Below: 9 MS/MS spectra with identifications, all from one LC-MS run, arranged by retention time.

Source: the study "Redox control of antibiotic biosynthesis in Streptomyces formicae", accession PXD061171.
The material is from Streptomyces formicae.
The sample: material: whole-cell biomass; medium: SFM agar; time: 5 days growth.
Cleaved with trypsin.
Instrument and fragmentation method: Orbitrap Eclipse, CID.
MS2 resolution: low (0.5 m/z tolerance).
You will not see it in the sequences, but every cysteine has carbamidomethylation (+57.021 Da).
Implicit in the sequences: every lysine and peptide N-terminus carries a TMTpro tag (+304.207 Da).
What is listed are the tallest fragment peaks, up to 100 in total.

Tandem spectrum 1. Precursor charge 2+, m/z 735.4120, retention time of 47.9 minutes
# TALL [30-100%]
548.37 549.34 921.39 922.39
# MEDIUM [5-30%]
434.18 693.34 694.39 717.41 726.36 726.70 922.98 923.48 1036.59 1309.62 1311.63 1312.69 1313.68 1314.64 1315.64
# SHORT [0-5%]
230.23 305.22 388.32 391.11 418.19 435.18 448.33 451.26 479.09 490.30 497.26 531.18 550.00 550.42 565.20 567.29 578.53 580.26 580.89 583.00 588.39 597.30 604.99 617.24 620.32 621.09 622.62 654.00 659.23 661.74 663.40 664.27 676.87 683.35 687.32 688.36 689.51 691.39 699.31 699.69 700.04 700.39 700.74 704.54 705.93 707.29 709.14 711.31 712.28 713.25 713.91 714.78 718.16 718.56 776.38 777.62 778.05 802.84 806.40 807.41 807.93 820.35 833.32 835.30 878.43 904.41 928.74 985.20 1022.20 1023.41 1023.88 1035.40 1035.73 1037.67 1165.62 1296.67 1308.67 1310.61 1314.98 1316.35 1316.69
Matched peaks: b1 at 434.18 | y1 at 451.26 | y2 at 548.37 | y3 at 663.40 | y3 M+1 at 664.27 | b4 at 693.34 | prec-NH3++ at 726.70 | y4 at 776.38 | b5 at 806.40 | b6 at 921.39
Interpretation: EGSDIDPK isolated at M+1 (prob. 0.95)
PTMs: only the fixed ones
Explained intensity: 29%
Cleavages seen: 5 of 7

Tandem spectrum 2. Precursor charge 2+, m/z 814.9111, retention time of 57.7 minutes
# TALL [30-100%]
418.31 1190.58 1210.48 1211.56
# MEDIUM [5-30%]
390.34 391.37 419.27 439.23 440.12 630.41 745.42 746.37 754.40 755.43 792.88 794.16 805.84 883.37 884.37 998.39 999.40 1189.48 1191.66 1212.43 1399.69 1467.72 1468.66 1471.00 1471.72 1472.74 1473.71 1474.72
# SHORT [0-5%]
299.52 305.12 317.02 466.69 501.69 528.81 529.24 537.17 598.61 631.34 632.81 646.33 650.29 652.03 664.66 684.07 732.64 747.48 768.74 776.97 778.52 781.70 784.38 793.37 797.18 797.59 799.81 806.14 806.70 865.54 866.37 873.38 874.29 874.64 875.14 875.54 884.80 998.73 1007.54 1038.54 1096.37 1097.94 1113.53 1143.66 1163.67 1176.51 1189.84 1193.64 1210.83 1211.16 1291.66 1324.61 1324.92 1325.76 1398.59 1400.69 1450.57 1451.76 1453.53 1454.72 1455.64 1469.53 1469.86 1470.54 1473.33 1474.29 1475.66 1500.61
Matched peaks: a1 at 390.34 | b1 at 418.31 | b1 M+1 at 419.27 | y3 at 439.23 | y3 M+1 at 440.12 | b3 at 630.41 | b3 M+1 at 631.34 | b4 at 745.42 | b4 M+1 at 746.37 | y6 at 754.40 | y7 at 883.37 | y8 at 998.39 | y9 at 1113.53 | b8 at 1189.48 | y10 at 1210.48
Interpretation: LPDDETVDTYR isolated at M+1 (prob. 0.99)
PTMs: only the fixed ones
Explained intensity: 32%
Cleavages seen: 6 of 10

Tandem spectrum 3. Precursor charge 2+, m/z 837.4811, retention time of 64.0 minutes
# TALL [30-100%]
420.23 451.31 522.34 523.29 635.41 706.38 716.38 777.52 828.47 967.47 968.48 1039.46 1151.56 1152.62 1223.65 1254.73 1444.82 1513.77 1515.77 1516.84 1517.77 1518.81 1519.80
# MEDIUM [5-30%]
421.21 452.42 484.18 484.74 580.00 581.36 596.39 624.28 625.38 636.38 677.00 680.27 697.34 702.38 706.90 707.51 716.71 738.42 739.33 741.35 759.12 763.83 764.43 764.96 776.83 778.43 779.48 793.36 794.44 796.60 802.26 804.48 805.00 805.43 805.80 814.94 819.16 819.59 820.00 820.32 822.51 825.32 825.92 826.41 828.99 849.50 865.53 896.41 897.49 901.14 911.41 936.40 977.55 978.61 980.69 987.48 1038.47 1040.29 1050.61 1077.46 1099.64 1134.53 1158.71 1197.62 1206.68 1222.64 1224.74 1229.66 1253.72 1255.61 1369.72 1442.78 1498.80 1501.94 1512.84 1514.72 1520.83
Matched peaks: b1 at 420.23 | b1 M+1 at 421.21 | y1 at 451.31 | y1 M+1 at 452.42 | y2 at 522.34 | a3 at 596.39 | b3 at 624.28 | y3 at 635.41 | y3 M+1 at 636.38 | y4 at 706.38 | b4 at 738.42 | b4 M+1 at 739.33 | y5 at 777.52 | y5 M+1 at 778.43 | b5 at 825.32 | b6 at 896.41 | b7 at 967.47 | b8 at 1038.47 | b9-NH3 at 1134.53 | b9 at 1151.56 | b10 at 1222.64 | y10 at 1253.72
Interpretation: DGFNSAAAIAK isolated at M+1 (prob. 0.95)
PTMs: only the fixed ones
Explained intensity: 24%
Cleavages seen: 9 of 10

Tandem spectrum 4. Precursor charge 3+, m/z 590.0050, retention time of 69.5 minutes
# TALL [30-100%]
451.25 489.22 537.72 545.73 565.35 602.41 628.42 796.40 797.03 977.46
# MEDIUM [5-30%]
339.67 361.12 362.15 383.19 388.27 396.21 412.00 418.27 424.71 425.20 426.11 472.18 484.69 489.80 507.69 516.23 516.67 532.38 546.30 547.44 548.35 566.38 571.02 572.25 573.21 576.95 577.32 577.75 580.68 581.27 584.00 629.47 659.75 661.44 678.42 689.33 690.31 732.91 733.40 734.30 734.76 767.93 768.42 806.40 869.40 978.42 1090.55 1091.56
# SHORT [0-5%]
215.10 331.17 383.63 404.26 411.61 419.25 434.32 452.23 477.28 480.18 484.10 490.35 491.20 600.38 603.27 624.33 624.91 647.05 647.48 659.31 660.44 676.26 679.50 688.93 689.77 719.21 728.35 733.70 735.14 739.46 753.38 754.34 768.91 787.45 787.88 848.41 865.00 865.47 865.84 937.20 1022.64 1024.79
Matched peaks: y3++ at 339.67 | y1 at 451.25 | y1 M+1 at 452.23 | b6++ at 489.22 | b7++ at 545.73 | y2-NH3 at 548.35 | y2 at 565.35 | y2 M+1 at 566.38 | b8++ at 602.41 | y3-NH3 at 661.44 | y3 at 678.42 | y3 M+1 at 679.50 | b5 at 848.41 | b6 at 977.46 | b6 M+1 at 978.42 | b7 at 1090.55 | b7 M+1 at 1091.56
Interpretation: ELGDEELLNK (prob. 0.90)
PTMs: only the fixed ones
Explained intensity: 42%
Cleavages seen: 5 of 9

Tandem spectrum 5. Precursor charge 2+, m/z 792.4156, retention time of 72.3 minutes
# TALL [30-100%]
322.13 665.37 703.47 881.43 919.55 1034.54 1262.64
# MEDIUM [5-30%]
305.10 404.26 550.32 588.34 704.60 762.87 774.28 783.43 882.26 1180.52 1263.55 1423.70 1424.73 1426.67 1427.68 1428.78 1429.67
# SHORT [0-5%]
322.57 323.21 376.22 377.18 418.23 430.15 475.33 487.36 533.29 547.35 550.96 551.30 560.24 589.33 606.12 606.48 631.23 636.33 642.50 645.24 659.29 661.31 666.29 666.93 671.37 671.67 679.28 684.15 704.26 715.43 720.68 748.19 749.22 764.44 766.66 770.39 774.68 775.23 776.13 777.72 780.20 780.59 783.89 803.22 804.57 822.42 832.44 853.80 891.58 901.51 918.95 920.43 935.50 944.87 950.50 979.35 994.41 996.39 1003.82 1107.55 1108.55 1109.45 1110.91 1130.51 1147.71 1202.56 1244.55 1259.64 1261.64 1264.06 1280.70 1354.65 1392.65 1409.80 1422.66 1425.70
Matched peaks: y2-NH3 at 305.10 | y2 at 322.13 | a1 at 376.22 | b1 at 404.26 | b2 at 475.33 | y4-NH3 at 533.29 | y4 at 550.32 | b3 at 588.34 | b3 M+1 at 589.33 | y5 at 665.37 | y5 M+1 at 666.29 | b4 at 703.47 | prec-H2O++ at 783.43 | b5 at 804.57 | y7 at 881.43 | y7 M+1 at 882.26 | b6-H2O at 901.51 | b6 at 919.55 | b6 M+1 at 920.43 | y8 at 996.39 | b7 at 1034.54 | y9 at 1109.45 | b8 at 1147.71 | y10 at 1180.52 | b9 at 1262.64 | b9 M+1 at 1263.55 | b10-NH3 at 1392.65 | b10 at 1409.80
Interpretation: VALDTN(deam)DIDFR (prob. 0.99)
PTMs: deamidation on N6
Explained intensity: 70%
Cleavages seen: 10 of 10

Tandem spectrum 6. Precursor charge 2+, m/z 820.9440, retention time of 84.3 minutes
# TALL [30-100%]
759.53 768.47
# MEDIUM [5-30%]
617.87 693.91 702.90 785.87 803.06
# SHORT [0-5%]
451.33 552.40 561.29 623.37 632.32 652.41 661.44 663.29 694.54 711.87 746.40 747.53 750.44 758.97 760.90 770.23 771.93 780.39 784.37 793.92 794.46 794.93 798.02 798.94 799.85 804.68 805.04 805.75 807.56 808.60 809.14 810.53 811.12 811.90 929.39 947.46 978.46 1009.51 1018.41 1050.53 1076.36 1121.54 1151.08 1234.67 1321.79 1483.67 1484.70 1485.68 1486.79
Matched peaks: b4 at 661.44 | b5 at 808.60 | prec-H2O++ at 811.90 | b9 at 1234.67
Interpretation: PSATFNQALSTLS (prob. 0.90)
PTMs: only the fixed ones
Explained intensity: 5%
Cleavages seen: 3 of 12

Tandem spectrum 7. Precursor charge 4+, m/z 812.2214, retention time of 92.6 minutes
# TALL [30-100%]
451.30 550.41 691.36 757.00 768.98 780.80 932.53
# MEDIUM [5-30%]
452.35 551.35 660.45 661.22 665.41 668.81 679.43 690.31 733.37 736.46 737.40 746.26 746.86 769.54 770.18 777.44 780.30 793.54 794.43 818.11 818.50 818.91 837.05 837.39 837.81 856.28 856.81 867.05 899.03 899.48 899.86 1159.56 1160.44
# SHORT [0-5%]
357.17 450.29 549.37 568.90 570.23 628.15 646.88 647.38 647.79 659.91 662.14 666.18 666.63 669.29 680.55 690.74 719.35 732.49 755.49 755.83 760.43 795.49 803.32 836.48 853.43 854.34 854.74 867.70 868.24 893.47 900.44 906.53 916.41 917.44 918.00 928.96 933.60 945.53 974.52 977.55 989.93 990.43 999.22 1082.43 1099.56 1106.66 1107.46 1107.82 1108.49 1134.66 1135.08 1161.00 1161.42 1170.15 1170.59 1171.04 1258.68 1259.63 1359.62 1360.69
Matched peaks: y1 at 451.30 | y1 M+1 at 452.35 | y2 at 550.41 | y2 M+1 at 551.35 | y3 at 679.43 | y3 M+1 at 680.55 | y4 at 736.46 | y12++ at 757.00 | b9++ at 768.98 | y5 at 793.54 | y5 M+1 at 794.43 | b11++ at 867.05 | y6 at 906.53 | b13++ at 999.22 | b16++ at 1134.66 | b17++ at 1170.15
Interpretation: KGDNLTVTVPVTYAEAALGGEVK isolated at M+1 (prob. 0.98)
PTMs: only the fixed ones
Explained intensity: 32%
Cleavages seen: 10 of 22

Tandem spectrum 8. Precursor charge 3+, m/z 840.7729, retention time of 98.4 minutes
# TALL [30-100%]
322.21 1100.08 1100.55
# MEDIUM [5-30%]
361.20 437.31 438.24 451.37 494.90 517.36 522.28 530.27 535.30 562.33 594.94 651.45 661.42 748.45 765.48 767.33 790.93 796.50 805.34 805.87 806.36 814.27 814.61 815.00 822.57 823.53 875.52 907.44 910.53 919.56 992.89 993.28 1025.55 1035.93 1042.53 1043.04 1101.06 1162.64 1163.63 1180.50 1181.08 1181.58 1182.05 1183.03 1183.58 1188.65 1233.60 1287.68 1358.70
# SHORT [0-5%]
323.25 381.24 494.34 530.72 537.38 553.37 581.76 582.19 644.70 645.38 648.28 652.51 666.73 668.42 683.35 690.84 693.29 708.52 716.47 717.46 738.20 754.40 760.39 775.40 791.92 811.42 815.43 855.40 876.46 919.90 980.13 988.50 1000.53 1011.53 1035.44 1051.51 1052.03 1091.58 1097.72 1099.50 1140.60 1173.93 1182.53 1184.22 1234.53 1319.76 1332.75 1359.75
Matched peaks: y2 at 322.21 | y3 at 437.31 | b7++ at 494.90 | b3 at 562.33 | b4 at 661.42 | y5 at 683.35 | b12++ at 748.45 | b5 at 760.39 | b13++ at 805.87 | y6 at 811.42 | b6 at 875.52 | b6 M+1 at 876.46 | y7 at 910.53 | b15++ at 919.56 | y17++ at 980.13 | b7 at 988.50 | b16++ at 993.28 | y8 at 1025.55 | b17++ at 1042.53 | b18++ at 1100.08 | y9 at 1162.64 | y9 M+1 at 1163.63 | b9 at 1188.65 | y10 at 1233.60 | y10 M+1 at 1234.53 | b10 at 1287.68 | y11 at 1332.75 | b11 at 1358.70 | b11 M+1 at 1359.75
Interpretation: AADVVDLAEVAHDVQFVN(deam)FR (prob. 0.99)
PTMs: deamidation on N18
Explained intensity: 43%
Cleavages seen: 15 of 19

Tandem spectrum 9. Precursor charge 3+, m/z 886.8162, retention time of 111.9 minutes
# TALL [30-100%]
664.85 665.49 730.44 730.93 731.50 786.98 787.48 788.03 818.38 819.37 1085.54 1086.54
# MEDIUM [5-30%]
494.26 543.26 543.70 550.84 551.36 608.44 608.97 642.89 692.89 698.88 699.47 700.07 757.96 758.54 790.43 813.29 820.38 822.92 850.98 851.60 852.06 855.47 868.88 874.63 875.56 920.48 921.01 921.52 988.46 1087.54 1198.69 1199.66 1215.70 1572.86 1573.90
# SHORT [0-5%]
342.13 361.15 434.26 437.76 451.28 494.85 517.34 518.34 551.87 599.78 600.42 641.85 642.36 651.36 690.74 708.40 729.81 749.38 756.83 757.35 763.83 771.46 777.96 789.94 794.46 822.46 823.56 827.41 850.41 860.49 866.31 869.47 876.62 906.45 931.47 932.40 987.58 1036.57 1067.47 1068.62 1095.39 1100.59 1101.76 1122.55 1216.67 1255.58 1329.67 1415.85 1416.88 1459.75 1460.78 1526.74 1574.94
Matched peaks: y3 at 434.26 | b7++ at 494.26 | b8++ at 550.84 | y11++ at 599.78 | b9++ at 608.44 | y12++ at 665.49 | b11++ at 730.44 | b5-NH3 at 758.54 | b12++ at 786.98 | y7 at 818.38 | y7 M+1 at 819.37 | b6 at 874.63 | b15++ at 921.01 | y8 at 931.47 | y8 M+1 at 932.40 | b7 at 987.58 | y9 at 988.46 | y10 at 1085.54 | y10 M+1 at 1086.54 | b8 at 1100.59 | y11 or b9-NH3 at 1198.69 | b9 at 1215.70 | b9 M+1 at 1216.67 | y12 at 1329.67 | b11 at 1459.75 | b11 M+1 at 1460.78 | b12 at 1572.86
Interpretation: NGADLVLLDLMLPGLPGTEVCR isolated at M+1 (prob. 0.99)
PTMs: only the fixed ones
Explained intensity: 48%
Cleavages seen: 11 of 21